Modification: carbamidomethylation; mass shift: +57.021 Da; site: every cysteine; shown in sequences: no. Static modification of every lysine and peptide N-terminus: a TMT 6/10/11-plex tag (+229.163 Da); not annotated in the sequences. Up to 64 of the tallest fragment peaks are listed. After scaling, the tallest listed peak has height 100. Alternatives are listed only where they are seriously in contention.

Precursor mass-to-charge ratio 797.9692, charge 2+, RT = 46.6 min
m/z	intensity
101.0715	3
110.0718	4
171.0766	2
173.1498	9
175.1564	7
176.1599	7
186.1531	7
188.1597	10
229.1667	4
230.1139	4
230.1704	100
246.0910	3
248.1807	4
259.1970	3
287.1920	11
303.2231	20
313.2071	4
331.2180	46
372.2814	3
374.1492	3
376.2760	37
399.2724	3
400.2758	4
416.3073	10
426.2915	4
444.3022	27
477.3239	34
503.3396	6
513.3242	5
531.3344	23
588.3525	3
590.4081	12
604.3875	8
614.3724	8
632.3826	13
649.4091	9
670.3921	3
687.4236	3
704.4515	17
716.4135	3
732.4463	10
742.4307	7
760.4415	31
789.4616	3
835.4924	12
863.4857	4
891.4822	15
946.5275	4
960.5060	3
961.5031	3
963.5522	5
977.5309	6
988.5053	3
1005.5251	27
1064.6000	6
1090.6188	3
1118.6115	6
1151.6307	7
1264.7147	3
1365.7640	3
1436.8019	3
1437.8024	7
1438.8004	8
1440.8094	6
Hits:
1. TLSTQMNITK (0.99)
Chemical formula: C63[13C]8H125N15[15N]2O21S; Matched intensity: 80%; Source protein: Titin (Ttn, A2ASS6); Location: 34832-34841; Protein's organism: Mus musculus
Ions assigned:
- imm Q, 101.0715
- TQ internal, 230.1139
- cleaved tag, 230.1704
- MN internal, 246.0910
- a1, 303.2231
- b1, 331.2180
- QMN internal, 374.1492
- y1, 376.2760
- a2, 416.3073
- b2-H2O, 426.2915
- b2, 444.3022
- y2, 477.3239
- a3, 503.3396
- b3-H2O, 513.3242
- b3, 531.3344
- y3, 590.4081
- a4, 604.3875
- b4-H2O, 614.3724
- b4, 632.3826
- y4-NH3, 687.4236
- y4, 704.4515
- a5, 732.4463
- b5-H2O, 742.4307
- b5, 760.4415
- y5, 835.4924
- a6, 863.4857
- b6, 891.4822
- y6-NH3, 946.5275
- y6, 963.5522
- a7, 977.5309
- b7-NH3, 988.5053
- b7, 1005.5251
- y7, 1064.6000
- a8, 1090.6188
- b8, 1118.6115
- y8, 1151.6307
- y9, 1264.7147

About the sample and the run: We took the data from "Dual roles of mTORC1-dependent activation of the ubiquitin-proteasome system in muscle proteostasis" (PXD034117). Source organism: Mus musculus. Sample conditions: material: skeletal muscle. Proteolytic enzyme: trypsin. Analysis was carried out on Q Exactive HF.